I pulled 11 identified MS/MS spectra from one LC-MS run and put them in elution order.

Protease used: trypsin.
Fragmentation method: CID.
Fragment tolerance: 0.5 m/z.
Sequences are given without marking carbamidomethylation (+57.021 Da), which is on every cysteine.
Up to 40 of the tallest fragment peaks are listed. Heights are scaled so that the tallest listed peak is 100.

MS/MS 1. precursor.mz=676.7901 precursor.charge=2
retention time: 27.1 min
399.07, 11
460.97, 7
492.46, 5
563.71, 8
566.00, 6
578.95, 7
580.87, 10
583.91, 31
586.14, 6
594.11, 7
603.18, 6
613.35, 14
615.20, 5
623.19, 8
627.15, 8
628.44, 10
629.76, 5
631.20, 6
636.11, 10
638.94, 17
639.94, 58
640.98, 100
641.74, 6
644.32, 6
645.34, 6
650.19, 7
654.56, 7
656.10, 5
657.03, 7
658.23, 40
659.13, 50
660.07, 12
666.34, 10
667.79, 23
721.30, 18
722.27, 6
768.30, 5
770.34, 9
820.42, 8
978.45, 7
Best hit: GEGMSAVADSGESR
Reliability: fairly high, 90%
Mods: none
Elemental formula: C51H85N17O24S
Matched intensity: 17%
Bonds covered: 5 of 13
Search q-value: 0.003
Fragment annotation:
399.07, 11 = none
460.97, 7 = none
492.46, 5 = none
563.71, 8 = none
566.00, 6 = none
578.95, 7 = none
580.87, 10 = none
583.91, 31 = y12++
586.14, 6 = none
594.11, 7 = none
603.18, 6 = none
613.35, 14 = none
615.20, 5 = none
623.19, 8 = none
627.15, 8 = none
628.44, 10 = none
629.76, 5 = none
631.20, 6 = none
636.11, 10 = none
638.94, 17 = none
639.94, 58 = none
640.98, 100 = none
641.74, 6 = none
644.32, 6 = none
645.34, 6 = none
650.19, 7 = y6+
654.56, 7 = none
656.10, 5 = none
657.03, 7 = none
658.23, 40 = none
659.13, 50 = none
660.07, 12 = none
666.34, 10 = none
667.79, 23 = prec-H2O++
721.30, 18 = y7+
722.27, 6 = y7+ isotope
768.30, 5 = none
770.34, 9 = none
820.42, 8 = y8+
978.45, 7 = y10+

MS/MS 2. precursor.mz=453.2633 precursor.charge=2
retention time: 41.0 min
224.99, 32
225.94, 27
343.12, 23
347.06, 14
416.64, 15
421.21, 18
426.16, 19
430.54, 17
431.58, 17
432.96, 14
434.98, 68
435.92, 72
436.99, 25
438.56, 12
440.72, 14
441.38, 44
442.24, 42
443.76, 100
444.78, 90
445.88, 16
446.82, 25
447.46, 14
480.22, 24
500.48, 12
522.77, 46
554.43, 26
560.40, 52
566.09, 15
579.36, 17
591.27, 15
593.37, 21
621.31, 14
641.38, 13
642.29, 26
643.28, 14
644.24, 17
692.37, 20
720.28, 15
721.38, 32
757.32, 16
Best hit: ALAAVSAFR
Reliability: fairly high, 90%
Mods: none
Elemental formula: C41H68N12O11
Matched intensity: 17%
Bonds covered: 3 of 8
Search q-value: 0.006
Fragment annotation:
224.99, 32 = none
225.94, 27 = none
343.12, 23 = none
347.06, 14 = none
416.64, 15 = none
421.21, 18 = none
426.16, 19 = b5+
430.54, 17 = none
431.58, 17 = none
432.96, 14 = none
434.98, 68 = none
435.92, 72 = none
436.99, 25 = none
438.56, 12 = none
440.72, 14 = none
441.38, 44 = none
442.24, 42 = none
443.76, 100 = prec-H2O++
444.78, 90 = none
445.88, 16 = none
446.82, 25 = none
447.46, 14 = none
480.22, 24 = y4+
500.48, 12 = none
522.77, 46 = none
554.43, 26 = none
560.40, 52 = none
566.09, 15 = none
579.36, 17 = y5+
591.27, 15 = none
593.37, 21 = none
621.31, 14 = none
641.38, 13 = none
642.29, 26 = none
643.28, 14 = none
644.24, 17 = none
692.37, 20 = none
720.28, 15 = none
721.38, 32 = y7+
757.32, 16 = none

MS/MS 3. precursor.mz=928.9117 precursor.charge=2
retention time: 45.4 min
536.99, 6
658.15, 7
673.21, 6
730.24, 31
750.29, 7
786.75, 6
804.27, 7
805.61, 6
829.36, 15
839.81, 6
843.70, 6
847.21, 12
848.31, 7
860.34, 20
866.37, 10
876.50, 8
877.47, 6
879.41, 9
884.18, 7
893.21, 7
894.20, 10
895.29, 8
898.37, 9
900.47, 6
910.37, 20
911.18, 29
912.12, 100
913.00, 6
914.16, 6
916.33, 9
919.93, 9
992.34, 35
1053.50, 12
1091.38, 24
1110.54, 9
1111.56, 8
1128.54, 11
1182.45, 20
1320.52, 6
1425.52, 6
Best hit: VANFSGVEEPQM[Oxidation]SSACK
Reliability: fairly high, 90%
Mods: oxidation on M12
Elemental formula: C76H121N21O29S2
Matched intensity: 17%
Bonds covered: 5 of 16
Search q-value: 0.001
Fragment annotation:
536.99, 6 = none
658.15, 7 = b7-NH3+
673.21, 6 = none
730.24, 31 = none
750.29, 7 = none
786.75, 6 = y14++
804.27, 7 = b8+
805.61, 6 = none
829.36, 15 = none
839.81, 6 = none
843.70, 6 = none
847.21, 12 = none
848.31, 7 = none
860.34, 20 = none
866.37, 10 = none
876.50, 8 = none
877.47, 6 = none
879.41, 9 = y16++
884.18, 7 = none
893.21, 7 = none
894.20, 10 = none
895.29, 8 = none
898.37, 9 = none
900.47, 6 = none
910.37, 20 = none
911.18, 29 = none
912.12, 100 = none
913.00, 6 = none
914.16, 6 = none
916.33, 9 = b9-NH3+
919.93, 9 = prec-H2O++
992.34, 35 = none
1053.50, 12 = y9+
1091.38, 24 = none
1110.54, 9 = none
1111.56, 8 = none
1128.54, 11 = none
1182.45, 20 = y10+
1320.52, 6 = y12-H2O+
1425.52, 6 = y13+

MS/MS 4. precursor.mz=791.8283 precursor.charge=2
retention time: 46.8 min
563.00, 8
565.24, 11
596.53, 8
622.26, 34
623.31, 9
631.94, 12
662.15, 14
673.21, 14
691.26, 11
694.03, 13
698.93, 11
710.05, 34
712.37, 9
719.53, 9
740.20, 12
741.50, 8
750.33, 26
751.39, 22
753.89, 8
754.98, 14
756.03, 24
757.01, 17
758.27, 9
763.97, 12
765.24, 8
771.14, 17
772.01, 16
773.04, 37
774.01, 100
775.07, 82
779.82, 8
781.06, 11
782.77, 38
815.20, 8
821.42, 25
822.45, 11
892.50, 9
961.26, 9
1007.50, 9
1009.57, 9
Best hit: GSDGGSDDAAQGGWFR
Reliability: high, 99%
Mods: none
Elemental formula: C65H91N21O26
Matched intensity: 29%
Bonds covered: 6 of 15
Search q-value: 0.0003
Fragment annotation:
563.00, 8 = none
565.24, 11 = y4+
596.53, 8 = none
622.26, 34 = y5+
623.31, 9 = y5+ isotope
631.94, 12 = none
662.15, 14 = none
673.21, 14 = b8-H2O+
691.26, 11 = b8+
694.03, 13 = none
698.93, 11 = none
710.05, 34 = none
712.37, 9 = none
719.53, 9 = none
740.20, 12 = none
741.50, 8 = none
750.33, 26 = y6+
751.39, 22 = none
753.89, 8 = none
754.98, 14 = none
756.03, 24 = none
757.01, 17 = none
758.27, 9 = none
763.97, 12 = none
765.24, 8 = none
771.14, 17 = none
772.01, 16 = none
773.04, 37 = none
774.01, 100 = none
775.07, 82 = none
779.82, 8 = none
781.06, 11 = none
782.77, 38 = prec-H2O++
815.20, 8 = b10-H2O+
821.42, 25 = y7+
822.45, 11 = y7+ isotope
892.50, 9 = y8+
961.26, 9 = b11+
1007.50, 9 = y9+
1009.57, 9 = none

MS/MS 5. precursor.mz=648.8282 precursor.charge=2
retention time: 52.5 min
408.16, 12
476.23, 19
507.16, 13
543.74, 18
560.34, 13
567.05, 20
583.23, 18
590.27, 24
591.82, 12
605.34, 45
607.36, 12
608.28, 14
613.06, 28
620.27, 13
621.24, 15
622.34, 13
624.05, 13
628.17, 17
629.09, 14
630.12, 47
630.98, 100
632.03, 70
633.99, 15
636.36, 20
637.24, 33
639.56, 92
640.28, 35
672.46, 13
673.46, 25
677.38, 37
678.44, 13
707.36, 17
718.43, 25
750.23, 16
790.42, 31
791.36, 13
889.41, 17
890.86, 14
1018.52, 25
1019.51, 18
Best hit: FMEVISGTGDIK
Reliability: fairly high, 90%
Mods: none
Elemental formula: C57H93N13O19S
Matched intensity: 32%
Bonds covered: 5 of 11
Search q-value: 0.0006
Fragment annotation:
408.16, 12 = b3+
476.23, 19 = none
507.16, 13 = b4+
543.74, 18 = none
560.34, 13 = none
567.05, 20 = none
583.23, 18 = none
590.27, 24 = y6+
591.82, 12 = none
605.34, 45 = none
607.36, 12 = none
608.28, 14 = none
613.06, 28 = none
620.27, 13 = b5+
621.24, 15 = none
622.34, 13 = none
624.05, 13 = none
628.17, 17 = none
629.09, 14 = none
630.12, 47 = none
630.98, 100 = none
632.03, 70 = none
633.99, 15 = none
636.36, 20 = none
637.24, 33 = none
639.56, 92 = prec-H2O++
640.28, 35 = none
672.46, 13 = none
673.46, 25 = none
677.38, 37 = y7+
678.44, 13 = y7+ isotope
707.36, 17 = b6+
718.43, 25 = none
750.23, 16 = none
790.42, 31 = y8+
791.36, 13 = y8+ isotope
889.41, 17 = y9+
890.86, 14 = none
1018.52, 25 = y10+
1019.51, 18 = y10+ isotope

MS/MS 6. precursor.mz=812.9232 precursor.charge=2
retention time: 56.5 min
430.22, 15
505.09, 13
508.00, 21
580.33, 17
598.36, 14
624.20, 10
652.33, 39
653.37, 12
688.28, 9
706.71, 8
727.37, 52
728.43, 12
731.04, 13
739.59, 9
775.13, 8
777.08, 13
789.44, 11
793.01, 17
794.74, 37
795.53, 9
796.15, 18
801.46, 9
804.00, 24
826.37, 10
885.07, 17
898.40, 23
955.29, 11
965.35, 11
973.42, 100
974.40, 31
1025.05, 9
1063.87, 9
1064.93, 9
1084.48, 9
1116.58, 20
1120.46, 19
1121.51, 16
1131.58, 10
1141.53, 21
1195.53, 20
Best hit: LAGELGEEVPSLPEGK
Reliability: fairly high, 90%
Mods: none
Elemental formula: C71H117N17O26
Matched intensity: 32%
Bonds covered: 5 of 15
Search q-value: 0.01
Fragment annotation:
430.22, 15 = y4+
505.09, 13 = none
508.00, 21 = none
580.33, 17 = none
598.36, 14 = none
624.20, 10 = none
652.33, 39 = b7-H2O+
653.37, 12 = b7-H2O+ isotope
688.28, 9 = none
706.71, 8 = none
727.37, 52 = y7+
728.43, 12 = y7+ isotope
731.04, 13 = none
739.59, 9 = none
775.13, 8 = none
777.08, 13 = none
789.44, 11 = none
793.01, 17 = none
794.74, 37 = none
795.53, 9 = none
796.15, 18 = none
801.46, 9 = none
804.00, 24 = prec-H2O++
826.37, 10 = y8+
885.07, 17 = none
898.40, 23 = b9+
955.29, 11 = none
965.35, 11 = none
973.42, 100 = none
974.40, 31 = none
1025.05, 9 = none
1063.87, 9 = none
1064.93, 9 = none
1084.48, 9 = y10+
1116.58, 20 = none
1120.46, 19 = none
1121.51, 16 = none
1131.58, 10 = none
1141.53, 21 = y11+
1195.53, 20 = b12+

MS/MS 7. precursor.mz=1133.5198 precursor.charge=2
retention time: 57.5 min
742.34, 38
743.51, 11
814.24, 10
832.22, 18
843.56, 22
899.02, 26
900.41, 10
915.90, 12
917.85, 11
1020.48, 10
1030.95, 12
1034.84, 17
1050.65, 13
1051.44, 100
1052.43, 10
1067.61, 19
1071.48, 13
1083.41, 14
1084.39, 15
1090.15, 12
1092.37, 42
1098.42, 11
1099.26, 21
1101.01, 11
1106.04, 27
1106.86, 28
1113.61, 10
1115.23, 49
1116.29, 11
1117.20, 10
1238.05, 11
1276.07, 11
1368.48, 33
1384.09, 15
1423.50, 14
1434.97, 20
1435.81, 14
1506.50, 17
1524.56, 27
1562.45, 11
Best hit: SDEAAETQAEDEFTPVSVVNK
Reliability: fairly high, 90%
Mods: none
Elemental formula: C95H148N24O40
Matched intensity: 21%
Bonds covered: 4 of 20
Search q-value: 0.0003
Fragment annotation:
742.34, 38 = y7+
743.51, 11 = y7+ isotope
814.24, 10 = b8-H2O+
832.22, 18 = b8+
843.56, 22 = y8+
899.02, 26 = none
900.41, 10 = none
915.90, 12 = none
917.85, 11 = none
1020.48, 10 = none
1030.95, 12 = none
1034.84, 17 = none
1050.65, 13 = none
1051.44, 100 = none
1052.43, 10 = none
1067.61, 19 = none
1071.48, 13 = none
1083.41, 14 = none
1084.39, 15 = none
1090.15, 12 = y20++
1092.37, 42 = none
1098.42, 11 = none
1099.26, 21 = none
1101.01, 11 = none
1106.04, 27 = none
1106.86, 28 = none
1113.61, 10 = none
1115.23, 49 = none
1116.29, 11 = none
1117.20, 10 = none
1238.05, 11 = none
1276.07, 11 = none
1368.48, 33 = none
1384.09, 15 = none
1423.50, 14 = b13+
1434.97, 20 = none
1435.81, 14 = none
1506.50, 17 = b14-H2O+
1524.56, 27 = b14+
1562.45, 11 = none

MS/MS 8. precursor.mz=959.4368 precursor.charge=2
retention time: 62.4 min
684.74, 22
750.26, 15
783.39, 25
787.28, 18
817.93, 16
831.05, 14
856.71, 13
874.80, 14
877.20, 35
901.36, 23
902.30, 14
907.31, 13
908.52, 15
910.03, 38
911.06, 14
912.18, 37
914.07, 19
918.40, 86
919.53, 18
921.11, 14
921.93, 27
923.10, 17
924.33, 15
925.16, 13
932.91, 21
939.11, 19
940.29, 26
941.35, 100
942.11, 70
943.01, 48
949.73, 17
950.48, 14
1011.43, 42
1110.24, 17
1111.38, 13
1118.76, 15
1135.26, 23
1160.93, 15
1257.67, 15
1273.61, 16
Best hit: SSENNLYVVEGM[Oxidation]QFER
Reliability: fairly high, 90%
Mods: oxidation on M12
Elemental formula: C81H124N22O30S
Matched intensity: 19%
Bonds covered: 5 of 15
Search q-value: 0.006
Fragment annotation:
684.74, 22 = none
750.26, 15 = none
783.39, 25 = y6+
787.28, 18 = none
817.93, 16 = none
831.05, 14 = none
856.71, 13 = none
874.80, 14 = none
877.20, 35 = none
901.36, 23 = none
902.30, 14 = none
907.31, 13 = b8+
908.52, 15 = none
910.03, 38 = none
911.06, 14 = none
912.18, 37 = y7+
914.07, 19 = none
918.40, 86 = none
919.53, 18 = none
921.11, 14 = none
921.93, 27 = none
923.10, 17 = none
924.33, 15 = none
925.16, 13 = none
932.91, 21 = none
939.11, 19 = none
940.29, 26 = none
941.35, 100 = none
942.11, 70 = none
943.01, 48 = none
949.73, 17 = none
950.48, 14 = none
1011.43, 42 = y8+
1110.24, 17 = y9+
1111.38, 13 = y9+ isotope
1118.76, 15 = none
1135.26, 23 = b10+
1160.93, 15 = none
1257.67, 15 = none
1273.61, 16 = y10+

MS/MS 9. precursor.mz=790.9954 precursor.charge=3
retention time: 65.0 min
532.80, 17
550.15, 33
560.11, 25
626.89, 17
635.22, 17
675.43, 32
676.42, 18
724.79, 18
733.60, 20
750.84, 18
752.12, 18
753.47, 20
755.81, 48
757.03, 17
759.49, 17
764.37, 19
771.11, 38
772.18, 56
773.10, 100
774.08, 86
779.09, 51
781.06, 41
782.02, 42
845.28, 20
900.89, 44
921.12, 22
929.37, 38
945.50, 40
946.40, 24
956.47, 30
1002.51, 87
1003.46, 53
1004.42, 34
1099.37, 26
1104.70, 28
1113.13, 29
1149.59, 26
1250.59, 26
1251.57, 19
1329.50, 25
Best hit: VPGDEEEEDVDDLDNEFNYK
Reliability: fairly high, 90%
Mods: none
Elemental formula: C100H143N23O44
Matched intensity: 18%
Bonds covered: 6 of 19
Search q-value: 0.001
Fragment annotation:
532.80, 17 = none
550.15, 33 = b10++
560.11, 25 = none
626.89, 17 = none
635.22, 17 = none
675.43, 32 = none
676.42, 18 = none
724.79, 18 = none
733.60, 20 = none
750.84, 18 = none
752.12, 18 = none
753.47, 20 = none
755.81, 48 = none
757.03, 17 = none
759.49, 17 = none
764.37, 19 = none
771.11, 38 = none
772.18, 56 = none
773.10, 100 = none
774.08, 86 = none
779.09, 51 = b14++
781.06, 41 = none
782.02, 42 = none
845.28, 20 = none
900.89, 44 = b16++
921.12, 22 = none
929.37, 38 = y7+
945.50, 40 = none
946.40, 24 = none
956.47, 30 = none
1002.51, 87 = none
1003.46, 53 = none
1004.42, 34 = none
1099.37, 26 = b10+
1104.70, 28 = none
1113.13, 29 = b19++
1149.59, 26 = none
1250.59, 26 = none
1251.57, 19 = none
1329.50, 25 = b12+

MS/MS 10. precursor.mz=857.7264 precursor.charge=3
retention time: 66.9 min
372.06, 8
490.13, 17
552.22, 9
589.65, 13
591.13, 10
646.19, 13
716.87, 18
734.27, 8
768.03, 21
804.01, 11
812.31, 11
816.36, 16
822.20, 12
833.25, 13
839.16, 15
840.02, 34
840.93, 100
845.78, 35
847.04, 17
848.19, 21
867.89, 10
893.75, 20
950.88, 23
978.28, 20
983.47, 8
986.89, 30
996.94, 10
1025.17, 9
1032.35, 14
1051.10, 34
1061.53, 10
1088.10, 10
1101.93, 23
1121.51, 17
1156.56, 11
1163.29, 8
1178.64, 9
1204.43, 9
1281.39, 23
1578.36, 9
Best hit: SGLLTQADYNNLCQCETLDDIK
Reliability: fairly high, 90%
Mods: only the fixed ones
Elemental formula: C106H171N29O41S2
Matched intensity: 34%
Bonds covered: 10 of 21
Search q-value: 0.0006
Fragment annotation:
372.06, 8 = none
490.13, 17 = y4+
552.22, 9 = none
589.65, 13 = b11++
591.13, 10 = none
646.19, 13 = b12++
716.87, 18 = b13-H2O++
734.27, 8 = none
768.03, 21 = none
804.01, 11 = none
812.31, 11 = y13++
816.36, 16 = y7-NH3+
822.20, 12 = none
833.25, 13 = y7+
839.16, 15 = none
840.02, 34 = none
840.93, 100 = none
845.78, 35 = none
847.04, 17 = none
848.19, 21 = none
867.89, 10 = none
893.75, 20 = y14++
950.88, 23 = y15++
978.28, 20 = none
983.47, 8 = none
986.89, 30 = y16++
996.94, 10 = none
1025.17, 9 = none
1032.35, 14 = b18-H2O++
1051.10, 34 = none
1061.53, 10 = none
1088.10, 10 = none
1101.93, 23 = none
1121.51, 17 = y9+
1156.56, 11 = b20++
1163.29, 8 = none
1178.64, 9 = none
1204.43, 9 = none
1281.39, 23 = y10+
1578.36, 9 = none

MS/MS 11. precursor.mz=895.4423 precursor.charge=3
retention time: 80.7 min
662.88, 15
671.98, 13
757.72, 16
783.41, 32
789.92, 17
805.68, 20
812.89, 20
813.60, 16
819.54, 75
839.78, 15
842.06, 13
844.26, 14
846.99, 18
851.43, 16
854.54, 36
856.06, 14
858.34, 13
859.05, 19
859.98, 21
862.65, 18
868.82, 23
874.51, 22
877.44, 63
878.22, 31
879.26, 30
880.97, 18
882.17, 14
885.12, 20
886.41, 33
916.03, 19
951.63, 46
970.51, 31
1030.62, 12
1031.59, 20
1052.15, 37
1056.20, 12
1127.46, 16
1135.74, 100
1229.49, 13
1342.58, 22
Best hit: IDWPAYPHYQAPEDFAPIILDGR
Reliability: fairly high, 90%
Mods: none
Elemental formula: C127H178N30O35
Matched intensity: 36%
Bonds covered: 4 of 22
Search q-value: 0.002
Fragment annotation:
662.88, 15 = b11-H2O++ or y12-H2O++
671.98, 13 = y12++ or b11++
757.72, 16 = none
783.41, 32 = y7+
789.92, 17 = none
805.68, 20 = none
812.89, 20 = none
813.60, 16 = none
819.54, 75 = y21+++
839.78, 15 = none
842.06, 13 = none
844.26, 14 = none
846.99, 18 = none
851.43, 16 = none
854.54, 36 = y8+
856.06, 14 = none
858.34, 13 = none
859.05, 19 = none
859.98, 21 = none
862.65, 18 = none
868.82, 23 = none
874.51, 22 = none
877.44, 63 = none
878.22, 31 = none
879.26, 30 = none
880.97, 18 = none
882.17, 14 = none
885.12, 20 = none
886.41, 33 = none
916.03, 19 = b15++
951.63, 46 = b16++
970.51, 31 = none
1030.62, 12 = none
1031.59, 20 = none
1052.15, 37 = none
1056.20, 12 = none
1127.46, 16 = none
1135.74, 100 = y20++
1229.49, 13 = none
1342.58, 22 = b11+ or y12+